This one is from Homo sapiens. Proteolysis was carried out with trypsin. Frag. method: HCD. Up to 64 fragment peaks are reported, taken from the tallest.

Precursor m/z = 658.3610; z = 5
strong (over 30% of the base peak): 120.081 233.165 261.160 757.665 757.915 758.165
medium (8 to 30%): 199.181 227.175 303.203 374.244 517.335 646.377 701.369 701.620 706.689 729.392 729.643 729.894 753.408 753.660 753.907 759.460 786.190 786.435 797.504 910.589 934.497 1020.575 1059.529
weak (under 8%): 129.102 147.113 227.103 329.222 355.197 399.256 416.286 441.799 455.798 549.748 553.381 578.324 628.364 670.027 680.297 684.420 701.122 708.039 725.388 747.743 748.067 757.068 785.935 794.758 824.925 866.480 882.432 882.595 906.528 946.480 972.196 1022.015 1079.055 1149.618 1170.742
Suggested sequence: FLLLGLRPFIPEKDSQHFENFLETIGVK
Probability: 0.99
PTMs: none
Theoretical neutral mass: 3286.7754 Da
Matched intensity: 49%
Cleavages seen: 17 of 27
Source protein: Cerebral cavernous malformations 2 protein (CCM2, Q9BSQ5)
Location: 348-375
Organism: Homo sapiens
Neutral mass: 3286.769 Da
Order not fixed by the main ion series: F1-L2, G5-P8, F9-I10, P11-E12, S15-F18, G26-V27
Matched peaks:
mz,ion
147.11,y1
303.20,y3
416.29,y4
517.34,y5
646.38,y6
759.46,y7
906.53,y8
1020.58,y9
1149.62,y10
824.93,y14++
882.43,y15++
946.48,y16++
1059.53,y18++
706.69,y18+++
934.50,y24+++
972.20,y25+++
261.16,b2
374.24,b3
910.59,b8
455.80,b8++
1170.74,b10
794.76,b20+++
129.10,y1-H2O
399.26,y4-NH3
628.36,y6-H2O
233.17,a2
882.60,a8
199.18,int(LL-CO)
227.10,int(PE)
227.18,int(LL)
355.20,int(PEK)
120.08,imm(F)